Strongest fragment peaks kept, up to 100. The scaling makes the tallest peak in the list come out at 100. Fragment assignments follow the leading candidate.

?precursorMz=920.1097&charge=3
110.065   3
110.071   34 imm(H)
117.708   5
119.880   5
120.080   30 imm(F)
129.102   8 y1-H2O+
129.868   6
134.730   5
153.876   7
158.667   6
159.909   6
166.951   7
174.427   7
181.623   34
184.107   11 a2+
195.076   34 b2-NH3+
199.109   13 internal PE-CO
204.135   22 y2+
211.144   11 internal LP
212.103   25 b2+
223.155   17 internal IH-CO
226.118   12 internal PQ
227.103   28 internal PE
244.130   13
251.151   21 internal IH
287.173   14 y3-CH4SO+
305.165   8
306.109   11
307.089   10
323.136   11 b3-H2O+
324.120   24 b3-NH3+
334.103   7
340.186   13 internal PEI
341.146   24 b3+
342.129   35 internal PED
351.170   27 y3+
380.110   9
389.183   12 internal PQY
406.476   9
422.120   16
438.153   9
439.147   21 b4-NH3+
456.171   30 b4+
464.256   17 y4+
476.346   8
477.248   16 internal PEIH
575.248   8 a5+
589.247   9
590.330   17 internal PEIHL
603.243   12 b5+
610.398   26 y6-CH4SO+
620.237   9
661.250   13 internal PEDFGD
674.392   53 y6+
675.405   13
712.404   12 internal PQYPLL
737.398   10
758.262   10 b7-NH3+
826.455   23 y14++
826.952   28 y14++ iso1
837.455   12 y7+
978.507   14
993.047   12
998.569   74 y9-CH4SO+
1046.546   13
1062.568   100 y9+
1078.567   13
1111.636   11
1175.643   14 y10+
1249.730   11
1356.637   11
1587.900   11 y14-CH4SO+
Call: NPEDFGDGGAFPEIHLPQYPLLM[+15.9949]GK [near certain, 99%]
Molecular formula: C126H184N30O38S | Theoretical neutral mass: 2757.3109 Da | Precursor mass error: -1.3 ppm | Matched intensity: 74% | Bonds covered: 12 of 24 | Residues the ladder does not order: N1-P2, G6-F11, P12-H15, P17-Q18, P20-L21, G24-K25

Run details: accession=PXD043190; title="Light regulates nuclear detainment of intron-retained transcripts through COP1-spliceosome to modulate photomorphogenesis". This one is from Arabidopsis thaliana. Sample details: genotype: DCS3 overexpression (HA tag); treatment: immunoprecipitation bait DCS3 (HA tag). Peptides were generated by digestion with trypsin. Instrument used: Orbitrap Fusion. Fragmentation used: HCD.